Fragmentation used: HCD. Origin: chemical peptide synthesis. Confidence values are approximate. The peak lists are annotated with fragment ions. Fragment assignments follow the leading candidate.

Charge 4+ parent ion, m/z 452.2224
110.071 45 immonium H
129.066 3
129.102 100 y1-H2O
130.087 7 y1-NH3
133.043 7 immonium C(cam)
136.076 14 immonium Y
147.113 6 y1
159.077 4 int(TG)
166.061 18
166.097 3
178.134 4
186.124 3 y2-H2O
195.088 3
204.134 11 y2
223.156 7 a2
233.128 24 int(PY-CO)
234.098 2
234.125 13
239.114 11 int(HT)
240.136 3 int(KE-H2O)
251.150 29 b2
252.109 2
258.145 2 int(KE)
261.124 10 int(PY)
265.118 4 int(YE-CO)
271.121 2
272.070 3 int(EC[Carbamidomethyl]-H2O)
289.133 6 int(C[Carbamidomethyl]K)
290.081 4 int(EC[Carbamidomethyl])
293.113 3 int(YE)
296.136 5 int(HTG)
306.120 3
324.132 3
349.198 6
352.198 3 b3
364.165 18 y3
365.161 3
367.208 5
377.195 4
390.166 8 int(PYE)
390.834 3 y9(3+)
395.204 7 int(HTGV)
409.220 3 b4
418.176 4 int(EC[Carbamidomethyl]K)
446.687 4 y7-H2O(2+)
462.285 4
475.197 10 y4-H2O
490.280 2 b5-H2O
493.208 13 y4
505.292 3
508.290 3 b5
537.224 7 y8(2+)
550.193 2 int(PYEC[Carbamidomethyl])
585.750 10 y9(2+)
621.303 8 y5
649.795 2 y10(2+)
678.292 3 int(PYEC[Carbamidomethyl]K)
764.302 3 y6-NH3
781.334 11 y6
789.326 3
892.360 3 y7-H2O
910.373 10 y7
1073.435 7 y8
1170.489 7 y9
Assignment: IHTGVKPYEC[Carbamidomethyl]KEC[Carbamidomethyl]GK
Posterior probability: 99%
Molecular formula: C77H124N22O24S2; Precursor error: +0.3 ppm; Matched intensity: 85%; Cleavages seen: 13 of 14; Order not shown by the fragments: I1-H2